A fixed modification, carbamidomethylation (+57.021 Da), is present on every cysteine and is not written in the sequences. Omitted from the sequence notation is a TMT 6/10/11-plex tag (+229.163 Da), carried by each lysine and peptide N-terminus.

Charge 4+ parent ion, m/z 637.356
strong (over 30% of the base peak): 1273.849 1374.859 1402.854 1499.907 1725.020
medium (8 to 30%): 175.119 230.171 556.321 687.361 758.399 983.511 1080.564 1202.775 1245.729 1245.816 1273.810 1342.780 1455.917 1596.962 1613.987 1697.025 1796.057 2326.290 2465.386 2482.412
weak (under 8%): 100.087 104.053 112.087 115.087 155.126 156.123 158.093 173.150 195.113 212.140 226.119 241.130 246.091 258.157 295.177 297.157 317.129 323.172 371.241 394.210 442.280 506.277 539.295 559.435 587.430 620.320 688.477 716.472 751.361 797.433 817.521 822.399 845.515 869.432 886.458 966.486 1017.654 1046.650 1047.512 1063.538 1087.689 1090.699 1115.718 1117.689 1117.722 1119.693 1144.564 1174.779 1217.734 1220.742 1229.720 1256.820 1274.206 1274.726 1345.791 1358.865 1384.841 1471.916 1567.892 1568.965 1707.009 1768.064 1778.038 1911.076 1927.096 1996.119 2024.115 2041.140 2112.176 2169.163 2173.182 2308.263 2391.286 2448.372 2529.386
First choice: KEEKAEPPQAMNALM[+15.9949]R 99%
Molecular formula: C101[13C]12H191N26[15N]3O32S2; Calculated monoisotopic mass: 2545.3965 Da; Intensity explained: 70%; Cleavages seen: 14 of 15; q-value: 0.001; Neutral mass: 2545.395 Da; Order not fixed by the main ion series: L14-M15
Assigned peaks:
m/z 104.053: M immonium
m/z 112.087: R-NH3 immonium
m/z 158.093: y1-NH3
m/z 175.119: y1
m/z 195.113: internal PP
m/z 226.119: internal PQ
m/z 230.171: intact tag
m/z 246.091: internal MN
m/z 258.157: y2-CH4SO
m/z 297.157: internal PQA
m/z 317.129: internal AMN
m/z 323.172: internal PPQ
m/z 371.241: y3-CH4SO
m/z 394.210: internal PPQA
m/z 442.280: y4-CH4SO
m/z 506.277: y4
m/z 556.321: y5-CH4SO
m/z 559.435: a1
m/z 587.430: b1
m/z 620.320: y5
m/z 687.361: y6-CH4SO
m/z 688.477: a2
m/z 716.472: b2
m/z 751.361: y6
m/z 758.399: y7-CH4SO
m/z 817.521: a3
m/z 822.399: y7
m/z 845.515: b3
m/z 886.458: y8-CH4SO
m/z 983.511: y9-CH4SO
m/z 1047.512: y9
m/z 1080.564: y10-CH4SO
m/z 1144.564: y10
m/z 1174.779: a4
m/z 1202.775: b4
m/z 1245.816: a5
m/z 1273.810: b5
m/z 1374.859: a6
m/z 1384.841: b6-H2O
m/z 1402.854: b6
m/z 1471.916: a7
m/z 1499.907: b7
m/z 1568.965: a8
m/z 1596.962: b8
m/z 1697.025: a9
m/z 1707.009: b9-H2O
m/z 1725.020: b9
m/z 1768.064: a10
m/z 1778.038: b10-H2O
m/z 1796.057: b10
m/z 1927.096: b11
m/z 2024.115: b12-NH3
m/z 2041.140: b12
m/z 2112.176: b13

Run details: Origin (species): Homo sapiens. Sample details: strain: iPSC line with NKX2-1 GFP and SFTPC tdTomato reporters; material: iPSC-derived alveolar epithelial type 2 cells; genotype: doxycycline-inducible KRAS G12D in AAVS1; extract: whole proteome; tmt mix: doxycycline vs vehicle. Cleaved with trypsin. Spectrometer: Q Exactive HF-X. Peaks come from MaxQuant's processed lists, in which most multiply charged fragments are given as 1+.